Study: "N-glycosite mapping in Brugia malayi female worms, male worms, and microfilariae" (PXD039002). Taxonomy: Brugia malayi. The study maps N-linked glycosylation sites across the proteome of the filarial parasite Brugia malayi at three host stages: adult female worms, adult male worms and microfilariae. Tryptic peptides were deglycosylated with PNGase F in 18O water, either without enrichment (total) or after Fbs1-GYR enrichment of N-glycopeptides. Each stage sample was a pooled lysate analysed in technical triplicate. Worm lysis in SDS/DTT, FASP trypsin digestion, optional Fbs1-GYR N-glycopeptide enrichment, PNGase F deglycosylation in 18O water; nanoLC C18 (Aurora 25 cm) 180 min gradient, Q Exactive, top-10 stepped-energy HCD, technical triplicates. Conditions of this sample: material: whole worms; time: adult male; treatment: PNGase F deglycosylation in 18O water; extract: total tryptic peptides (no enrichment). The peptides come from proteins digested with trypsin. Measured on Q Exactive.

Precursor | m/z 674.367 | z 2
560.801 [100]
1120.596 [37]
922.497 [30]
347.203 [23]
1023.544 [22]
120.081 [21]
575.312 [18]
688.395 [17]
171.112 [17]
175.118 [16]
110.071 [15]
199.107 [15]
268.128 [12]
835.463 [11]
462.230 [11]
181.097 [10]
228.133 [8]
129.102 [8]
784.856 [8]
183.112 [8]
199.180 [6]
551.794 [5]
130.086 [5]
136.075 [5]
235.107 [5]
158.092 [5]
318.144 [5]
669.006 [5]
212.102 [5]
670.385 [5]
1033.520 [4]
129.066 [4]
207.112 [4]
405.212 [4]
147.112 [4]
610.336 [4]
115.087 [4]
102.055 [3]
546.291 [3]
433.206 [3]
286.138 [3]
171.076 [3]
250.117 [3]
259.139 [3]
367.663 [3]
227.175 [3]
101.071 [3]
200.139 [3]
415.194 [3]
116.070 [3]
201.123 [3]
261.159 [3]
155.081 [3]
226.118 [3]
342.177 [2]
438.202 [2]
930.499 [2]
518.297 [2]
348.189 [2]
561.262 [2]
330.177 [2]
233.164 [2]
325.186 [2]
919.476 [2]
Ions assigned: 560.801 (y10++), 1120.596 (y10+), 922.497 (y8+), 347.203 (y3+), 1023.544 (y9+), 120.081 (immonium F), 575.312 (y5+), 688.395 (y6+), 171.112 (int. PT-CO), 175.118 (y1+), 199.107 (int. PT), 268.128 (int. PTS-H2O), 835.463 (y7+), 462.230 (y4+), 181.097 (int. PT-H2O), 228.133 (b3+), 199.180 (int. LI-CO), 551.794 (y10-H2O++), 235.107 (int. SF), 158.092 (y1-NH3+), 670.385 (y6-H2O+), 129.066 (b2+), 207.112 (int. SF-CO), 610.336 (y11++), 546.291 (int. PTSFL), 433.206 (int. PTSF), 286.138 (int. PTS), 259.139 (y2-NH3+), 227.175 (int. LI), 101.071 (a2+), 200.139 (a3+), 261.159 (int. FL), 348.189 (int. SFL), 330.177 (y3-NH3+), 233.164 (int. FL-CO), 325.186 (b4+)
Candidate: AGVPTSFLIDATR (99%)
Chemical formula: C60H98N16O19; Matched intensity: 79%; Cleavages seen: 10 of 12; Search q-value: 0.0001; Order not shown by the fragments: A1-G2, A11-T12